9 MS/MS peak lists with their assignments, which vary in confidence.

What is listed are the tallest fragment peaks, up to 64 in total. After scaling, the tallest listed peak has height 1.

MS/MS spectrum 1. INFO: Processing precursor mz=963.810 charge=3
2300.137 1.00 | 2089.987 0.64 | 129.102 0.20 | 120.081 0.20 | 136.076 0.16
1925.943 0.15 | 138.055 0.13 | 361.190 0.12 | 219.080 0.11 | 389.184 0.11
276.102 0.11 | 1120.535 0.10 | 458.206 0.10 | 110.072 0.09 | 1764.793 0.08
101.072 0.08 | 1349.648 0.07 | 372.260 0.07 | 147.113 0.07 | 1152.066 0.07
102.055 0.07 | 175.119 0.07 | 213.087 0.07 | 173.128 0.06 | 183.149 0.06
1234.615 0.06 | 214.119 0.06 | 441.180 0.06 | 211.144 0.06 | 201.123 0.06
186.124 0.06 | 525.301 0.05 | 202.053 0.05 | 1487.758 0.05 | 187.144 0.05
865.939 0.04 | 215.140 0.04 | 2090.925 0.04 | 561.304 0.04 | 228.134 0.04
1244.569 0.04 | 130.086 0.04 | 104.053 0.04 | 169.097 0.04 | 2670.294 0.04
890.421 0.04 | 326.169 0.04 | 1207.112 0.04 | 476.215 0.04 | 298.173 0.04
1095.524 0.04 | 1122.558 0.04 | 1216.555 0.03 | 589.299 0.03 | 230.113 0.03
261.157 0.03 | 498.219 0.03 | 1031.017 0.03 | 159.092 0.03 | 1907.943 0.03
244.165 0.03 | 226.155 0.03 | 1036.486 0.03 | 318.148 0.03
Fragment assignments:
147.113	y1
372.260	y3
1234.615	y10
1349.648	y11
2089.987	y19
2300.137	y21
1207.112	y22²⁺
219.080	b2
276.102	b3
389.184	b4
476.215	b5
589.299	b6
129.102	y1-H2O
130.086	y1-NH3
1487.758	y13-H2O
1036.486	y19-H2O²⁺
458.206	b5-H2O
525.301	b6-CH4SO
361.190	a4
561.304	a6
173.128	int IS-CO
183.149	int IP-CO
187.144	int LT-CO
201.123	int IS
211.144	int IP
213.087	int PD
215.140	int LT
226.155	int PK
298.173	int SIP
318.148	int M[+15.9949]GI
326.169	int LPD
498.219	int PDIGD
101.072	immonium Q
102.055	immonium E
104.053	immonium M
120.081	immonium F
Top hit: AM[+15.9949]GISIPLPDIGDSGVDLTDEFQEPKK selected as M+1
Probability correct: 0.90
Intensity explained: 71% | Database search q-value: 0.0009 | Species: Gallus gallus | Precursor neutral mass: 2888.408 Da (M+1 peak)

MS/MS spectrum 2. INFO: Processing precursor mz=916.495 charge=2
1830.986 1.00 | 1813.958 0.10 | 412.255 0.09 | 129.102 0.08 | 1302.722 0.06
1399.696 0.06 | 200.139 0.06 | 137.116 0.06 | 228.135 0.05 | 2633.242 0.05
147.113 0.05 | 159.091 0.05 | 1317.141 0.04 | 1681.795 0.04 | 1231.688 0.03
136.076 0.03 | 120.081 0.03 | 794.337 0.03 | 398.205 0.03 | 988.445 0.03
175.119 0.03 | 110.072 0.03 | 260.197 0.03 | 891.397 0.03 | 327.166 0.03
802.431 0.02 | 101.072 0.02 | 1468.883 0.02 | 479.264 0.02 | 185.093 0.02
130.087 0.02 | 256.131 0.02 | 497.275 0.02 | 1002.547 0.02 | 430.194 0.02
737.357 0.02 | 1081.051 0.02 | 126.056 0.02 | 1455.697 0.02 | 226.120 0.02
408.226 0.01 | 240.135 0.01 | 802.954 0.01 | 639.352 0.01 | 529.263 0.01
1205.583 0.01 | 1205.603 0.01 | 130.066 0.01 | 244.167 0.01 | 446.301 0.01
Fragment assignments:
147.113	y1
260.197	y2
130.087	y1-NH3
129.102	a2
1830.986	p
Top hit: GVVLSEATRENVC[+57.0215]RLK selected as M+1
Probability correct: 0.30
Other possibilities: anything else, probability 0.70
Precursor neutral mass: 1830.975 Da (M+1 peak)

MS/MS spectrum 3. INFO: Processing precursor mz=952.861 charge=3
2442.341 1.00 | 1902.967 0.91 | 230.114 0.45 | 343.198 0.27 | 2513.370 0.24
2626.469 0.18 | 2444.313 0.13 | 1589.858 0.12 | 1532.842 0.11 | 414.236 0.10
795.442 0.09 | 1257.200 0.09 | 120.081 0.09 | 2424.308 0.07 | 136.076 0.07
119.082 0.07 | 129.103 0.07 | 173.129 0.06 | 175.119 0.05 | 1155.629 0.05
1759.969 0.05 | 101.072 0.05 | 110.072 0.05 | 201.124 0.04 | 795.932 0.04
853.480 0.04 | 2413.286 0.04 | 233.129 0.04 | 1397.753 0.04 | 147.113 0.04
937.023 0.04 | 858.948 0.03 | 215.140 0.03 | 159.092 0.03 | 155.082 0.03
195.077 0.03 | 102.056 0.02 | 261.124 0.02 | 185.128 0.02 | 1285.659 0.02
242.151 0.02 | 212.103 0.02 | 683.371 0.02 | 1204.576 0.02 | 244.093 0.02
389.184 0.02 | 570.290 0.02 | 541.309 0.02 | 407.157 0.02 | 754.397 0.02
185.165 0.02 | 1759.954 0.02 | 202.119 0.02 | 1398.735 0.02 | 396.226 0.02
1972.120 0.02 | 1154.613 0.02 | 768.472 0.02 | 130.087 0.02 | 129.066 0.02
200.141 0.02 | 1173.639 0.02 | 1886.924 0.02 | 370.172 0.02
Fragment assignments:
147.113	y1
541.309	y5
768.472	y7
1532.842	y15
1589.858	y16
795.442	y16²⁺
1759.969	y18
937.023	y19²⁺
1972.120	y20
2442.341	y25
2513.370	y26
1257.200	y26²⁺
2626.469	y27
230.114	b2
343.198	b3
414.236	b4
129.103	y1-H2O
130.087	y1-NH3
2424.308	y25-H2O
212.103	b2-H2O
396.226	b4-H2O
202.119	a2
155.082	int PG
173.129	int TV-CO
185.128	int IA
201.124	int TV
242.151	int QI
370.172	int PGSQ
570.290	int PGSQTV
101.072	immonium Q
110.072	immonium H
Top hit: TQIAPGSQTVLGIGPGPADVIDKVSGHLK selected as M+1
Probability correct: 0.90
Intensity explained: 62% | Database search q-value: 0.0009 | Species: Gallus gallus | Precursor neutral mass: 2855.561 Da (M+1 peak)

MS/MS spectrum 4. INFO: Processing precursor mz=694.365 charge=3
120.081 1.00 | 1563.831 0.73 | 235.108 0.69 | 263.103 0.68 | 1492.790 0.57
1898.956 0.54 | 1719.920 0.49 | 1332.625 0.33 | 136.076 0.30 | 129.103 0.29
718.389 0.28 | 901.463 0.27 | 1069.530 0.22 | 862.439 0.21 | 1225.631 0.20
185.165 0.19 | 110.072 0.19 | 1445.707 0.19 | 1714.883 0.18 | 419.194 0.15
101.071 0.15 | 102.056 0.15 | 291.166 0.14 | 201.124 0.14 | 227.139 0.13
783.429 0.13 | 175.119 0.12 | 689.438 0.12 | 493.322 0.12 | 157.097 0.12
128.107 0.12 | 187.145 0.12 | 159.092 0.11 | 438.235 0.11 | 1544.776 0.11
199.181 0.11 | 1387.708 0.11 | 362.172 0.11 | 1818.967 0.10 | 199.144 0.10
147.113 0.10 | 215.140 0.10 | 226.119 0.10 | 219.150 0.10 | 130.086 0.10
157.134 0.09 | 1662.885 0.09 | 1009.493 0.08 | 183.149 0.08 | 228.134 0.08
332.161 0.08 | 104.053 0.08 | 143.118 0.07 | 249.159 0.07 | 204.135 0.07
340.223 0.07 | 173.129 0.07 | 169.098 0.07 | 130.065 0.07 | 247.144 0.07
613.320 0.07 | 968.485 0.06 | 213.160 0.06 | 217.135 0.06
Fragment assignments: -
Top hit: no reliable match
Precursor neutral mass: 2080.073 Da

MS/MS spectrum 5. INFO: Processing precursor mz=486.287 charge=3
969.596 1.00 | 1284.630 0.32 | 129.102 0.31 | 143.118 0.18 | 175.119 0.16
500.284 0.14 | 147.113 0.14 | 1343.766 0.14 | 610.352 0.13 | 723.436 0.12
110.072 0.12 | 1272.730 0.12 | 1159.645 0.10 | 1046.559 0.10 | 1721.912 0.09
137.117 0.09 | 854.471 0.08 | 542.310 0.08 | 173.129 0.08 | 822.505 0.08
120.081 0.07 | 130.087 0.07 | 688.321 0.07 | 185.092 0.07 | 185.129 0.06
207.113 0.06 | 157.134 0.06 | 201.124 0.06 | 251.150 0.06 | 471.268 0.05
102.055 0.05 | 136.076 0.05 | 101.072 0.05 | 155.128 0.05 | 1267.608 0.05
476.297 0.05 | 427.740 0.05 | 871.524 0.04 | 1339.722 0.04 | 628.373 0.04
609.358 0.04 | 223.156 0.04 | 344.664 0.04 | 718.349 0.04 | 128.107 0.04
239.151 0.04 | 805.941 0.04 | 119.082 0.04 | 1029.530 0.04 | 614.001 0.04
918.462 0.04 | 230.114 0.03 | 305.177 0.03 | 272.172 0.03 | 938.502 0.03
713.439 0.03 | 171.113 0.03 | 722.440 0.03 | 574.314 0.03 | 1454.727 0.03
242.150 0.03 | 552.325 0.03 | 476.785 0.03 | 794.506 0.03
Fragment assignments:
147.113	y1
500.284	b5
129.102	y1-H2O
130.087	y1-NH3
101.072	a1
Top hit: QGVSKTNKLAPGQK selected as M+1
Probability correct: 0.40
Other possibilities: anything else, probability 0.60
Precursor neutral mass: 1455.839 Da (M+1 peak)

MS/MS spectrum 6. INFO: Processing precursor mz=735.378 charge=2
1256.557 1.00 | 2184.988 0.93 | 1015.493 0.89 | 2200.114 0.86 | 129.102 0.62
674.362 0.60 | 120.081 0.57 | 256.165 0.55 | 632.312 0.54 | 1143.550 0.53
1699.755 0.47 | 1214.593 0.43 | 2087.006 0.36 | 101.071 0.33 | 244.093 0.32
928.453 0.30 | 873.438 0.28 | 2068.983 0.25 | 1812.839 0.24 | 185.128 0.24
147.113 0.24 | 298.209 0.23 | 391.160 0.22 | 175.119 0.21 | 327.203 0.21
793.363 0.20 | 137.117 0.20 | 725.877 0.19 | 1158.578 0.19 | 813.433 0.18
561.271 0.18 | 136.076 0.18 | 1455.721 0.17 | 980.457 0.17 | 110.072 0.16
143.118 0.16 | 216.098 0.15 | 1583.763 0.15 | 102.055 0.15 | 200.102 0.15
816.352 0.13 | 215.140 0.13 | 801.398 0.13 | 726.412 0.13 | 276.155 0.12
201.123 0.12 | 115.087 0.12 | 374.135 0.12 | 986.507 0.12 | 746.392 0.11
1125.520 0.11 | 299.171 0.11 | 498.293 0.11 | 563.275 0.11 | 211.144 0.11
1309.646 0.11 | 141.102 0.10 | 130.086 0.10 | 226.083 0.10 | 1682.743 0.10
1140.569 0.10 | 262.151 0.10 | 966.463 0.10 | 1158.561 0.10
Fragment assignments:
185.128	y1
298.209	y2
498.293	y4
726.412	y6
813.433	y7
928.453	y8
1015.493	y9
1143.550	y10
1214.593	y11
256.165	b3
327.203	b4
563.275	y10-H2O²⁺
1309.646	y12-H2O
115.087	a2
101.071	immonium Q
102.055	immonium E
Top hit: AALAQSDSEVAELR[+10.0083]
Probability correct: 0.99
Intensity explained: 28% | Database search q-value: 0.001 | Species: Gallus gallus | Precursor neutral mass: 1468.741 Da

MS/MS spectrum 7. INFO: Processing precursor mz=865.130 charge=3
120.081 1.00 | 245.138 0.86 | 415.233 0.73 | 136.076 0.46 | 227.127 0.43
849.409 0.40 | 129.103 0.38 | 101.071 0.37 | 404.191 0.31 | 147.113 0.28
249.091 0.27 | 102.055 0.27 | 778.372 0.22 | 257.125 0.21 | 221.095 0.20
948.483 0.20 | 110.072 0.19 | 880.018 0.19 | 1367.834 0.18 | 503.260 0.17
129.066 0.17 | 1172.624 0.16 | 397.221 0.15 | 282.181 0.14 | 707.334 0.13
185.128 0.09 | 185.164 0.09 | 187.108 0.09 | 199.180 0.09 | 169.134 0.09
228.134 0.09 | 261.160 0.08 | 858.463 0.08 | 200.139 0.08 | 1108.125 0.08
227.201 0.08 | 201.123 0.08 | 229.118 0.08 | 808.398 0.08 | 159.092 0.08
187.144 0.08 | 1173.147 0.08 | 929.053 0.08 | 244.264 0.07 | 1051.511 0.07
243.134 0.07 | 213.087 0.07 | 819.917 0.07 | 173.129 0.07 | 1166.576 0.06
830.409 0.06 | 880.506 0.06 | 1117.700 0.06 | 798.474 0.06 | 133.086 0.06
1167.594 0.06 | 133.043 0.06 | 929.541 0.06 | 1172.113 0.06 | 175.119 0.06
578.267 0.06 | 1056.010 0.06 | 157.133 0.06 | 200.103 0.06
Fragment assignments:
147.113	y1
187.144	y3²⁺
1117.700	y10
1367.834	y12
798.474	y14²⁺
880.018	y15²⁺
929.541	y16²⁺
1108.125	y19²⁺
1172.624	y20²⁺
249.091	b2
830.409	b14²⁺
129.103	y1-H2O
221.095	a2
102.055	immonium E
110.072	immonium H
120.081	immonium F
136.076	immonium Y
Top hit: M[+15.9949]TEDELVYN[+0.9840]IHLAINFLVSLLK selected as M+1
Probability correct: 0.30
Other possibilities: anything else, probability 0.70
Precursor neutral mass: 2592.368 Da (M+1 peak)

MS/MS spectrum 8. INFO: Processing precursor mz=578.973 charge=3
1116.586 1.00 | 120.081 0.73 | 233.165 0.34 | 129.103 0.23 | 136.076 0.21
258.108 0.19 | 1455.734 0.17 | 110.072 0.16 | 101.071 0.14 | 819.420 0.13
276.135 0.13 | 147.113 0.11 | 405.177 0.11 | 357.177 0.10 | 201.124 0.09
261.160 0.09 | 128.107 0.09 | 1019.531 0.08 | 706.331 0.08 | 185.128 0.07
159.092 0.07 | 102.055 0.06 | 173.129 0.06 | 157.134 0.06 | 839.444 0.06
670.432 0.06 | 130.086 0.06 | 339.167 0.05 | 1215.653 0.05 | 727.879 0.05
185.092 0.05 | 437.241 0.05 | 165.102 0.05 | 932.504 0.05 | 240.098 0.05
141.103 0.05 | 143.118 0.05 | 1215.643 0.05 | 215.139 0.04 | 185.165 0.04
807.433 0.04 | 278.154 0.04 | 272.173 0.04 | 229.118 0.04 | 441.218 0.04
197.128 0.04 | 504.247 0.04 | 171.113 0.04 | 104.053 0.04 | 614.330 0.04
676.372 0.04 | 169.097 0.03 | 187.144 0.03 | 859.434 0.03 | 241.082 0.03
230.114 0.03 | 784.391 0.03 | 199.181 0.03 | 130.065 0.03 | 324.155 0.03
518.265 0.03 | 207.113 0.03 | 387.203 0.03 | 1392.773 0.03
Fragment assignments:
147.113	y1
278.154	y2
441.218	y3
706.331	y5
819.420	y6
932.504	y7
1019.531	y8
1116.586	y9
1215.653	y10
261.160	b2
518.265	b4
129.103	y1-H2O
130.086	y1-NH3
727.879	y12-H2O²⁺
784.391	b7-NH3
233.165	a2
173.129	int SL-CO
185.092	int PS
197.128	int VP
201.124	int SL
229.118	int EV
230.114	int QE-CO
240.098	int QE-H2O
258.108	int QE
276.135	int FQ
339.167	int QEV-H2O
357.177	int QEV
405.177	int FQE
504.247	int FQEV
101.071	immonium Q
102.055	immonium E
104.053	immonium M
110.072	immonium H
120.081	immonium F
136.076	immonium Y
Top hit: IFQEVPSLIQHYMK selected as M+2
Probability correct: 0.85
Other possibilities: anything else, probability 0.15
Intensity explained: 77% | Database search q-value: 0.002 | Species: Gallus gallus | Precursor neutral mass: 1733.897 Da (M+2 peak)

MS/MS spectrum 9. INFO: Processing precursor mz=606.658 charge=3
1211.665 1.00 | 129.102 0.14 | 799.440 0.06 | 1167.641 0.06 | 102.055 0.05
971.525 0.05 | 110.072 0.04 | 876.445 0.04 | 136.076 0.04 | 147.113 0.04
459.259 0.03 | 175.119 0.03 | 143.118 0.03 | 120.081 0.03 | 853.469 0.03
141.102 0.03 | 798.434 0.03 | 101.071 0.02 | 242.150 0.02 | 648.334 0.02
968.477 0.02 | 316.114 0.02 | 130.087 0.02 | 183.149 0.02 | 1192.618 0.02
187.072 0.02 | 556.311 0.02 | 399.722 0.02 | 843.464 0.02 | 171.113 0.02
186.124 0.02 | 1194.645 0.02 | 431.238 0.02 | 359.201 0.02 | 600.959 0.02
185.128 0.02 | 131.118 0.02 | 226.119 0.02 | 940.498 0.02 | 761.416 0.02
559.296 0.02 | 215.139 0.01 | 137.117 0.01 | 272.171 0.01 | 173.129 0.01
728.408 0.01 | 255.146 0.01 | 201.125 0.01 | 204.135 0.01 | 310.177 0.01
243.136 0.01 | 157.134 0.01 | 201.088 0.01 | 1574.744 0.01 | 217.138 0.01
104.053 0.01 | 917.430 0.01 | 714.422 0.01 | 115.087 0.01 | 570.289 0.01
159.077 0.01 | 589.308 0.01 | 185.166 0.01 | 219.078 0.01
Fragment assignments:
147.113	y1
648.334	y5
761.416	y6
876.445	y7
556.311	b5
843.464	b8
129.102	y1-H2O
130.087	y1-NH3
120.081	b2-H2O²⁺
102.055	immonium E
Top hit: K[+57.0215]AEAVVSTVDISEREK
Probability correct: 0.20
Other possibilities: [+57.0215]-KAEAVVSTVDISEREK, probability 0.05; KAE[+57.0215]AVVSTVDISEREK, probability 0.05; anything else, probability 0.70
Positional isomers that this scan does not fully resolve.
Precursor neutral mass: 1816.952 Da

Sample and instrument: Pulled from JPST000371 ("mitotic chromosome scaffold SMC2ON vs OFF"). The sample derives from Gallus gallus. The study compares the protein composition of mitotic chromosome scaffolds from chicken cells with the condensin subunit SMC2 switched on or off. It uses SILAC labelling so that both conditions are mixed and quantified within the same runs. Protein digestion was performed with trypsin. Note that the instrument was LTQ Orbitrap Velos.